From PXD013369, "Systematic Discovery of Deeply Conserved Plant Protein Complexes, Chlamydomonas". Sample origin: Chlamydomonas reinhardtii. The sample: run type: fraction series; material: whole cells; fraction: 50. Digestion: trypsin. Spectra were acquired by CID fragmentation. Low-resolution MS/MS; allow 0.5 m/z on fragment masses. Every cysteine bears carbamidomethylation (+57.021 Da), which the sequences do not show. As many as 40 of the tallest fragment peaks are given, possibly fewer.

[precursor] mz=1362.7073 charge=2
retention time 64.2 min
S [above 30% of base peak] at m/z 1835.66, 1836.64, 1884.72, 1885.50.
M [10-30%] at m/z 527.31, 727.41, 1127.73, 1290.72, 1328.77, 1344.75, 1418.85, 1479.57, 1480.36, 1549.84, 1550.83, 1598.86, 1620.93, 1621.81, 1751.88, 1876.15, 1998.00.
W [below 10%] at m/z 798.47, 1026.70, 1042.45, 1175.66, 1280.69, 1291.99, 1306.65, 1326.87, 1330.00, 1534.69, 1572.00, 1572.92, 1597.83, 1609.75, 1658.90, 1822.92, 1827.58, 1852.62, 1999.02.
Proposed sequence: VQITVDVFAMAMQYTDLASLAAIPR
Match confidence: probable, 90%
Theoretical neutral mass: 2723.4026 Da
Error: -1.0 ppm
Intensity explained: 38%
Bond coverage: 11 of 24
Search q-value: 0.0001
Source protein: COP-II coat subunit (CHLRE_02g091150v5, A0A2K3E191)
Location: 630-654
Protein's organism: Chlamydomonas reinhardtii
Measured neutral mass: 2723.400 Da
Labelled peaks: 527.31 y5; 727.41 y7 or a7; 798.47 y8; 1026.70 y10; 1127.73 y11; 1175.66 b11; 1290.72 y12; 1306.65 b12; 1418.85 y13; 1549.84 y14; 1550.83 y14 13C; 1597.83 b14; 1598.86 b14 13C; 1620.93 y15; 1621.81 y15 13C; 1751.88 y16; 1822.92 y17; 1998.00 b18; 1999.02 b18 13C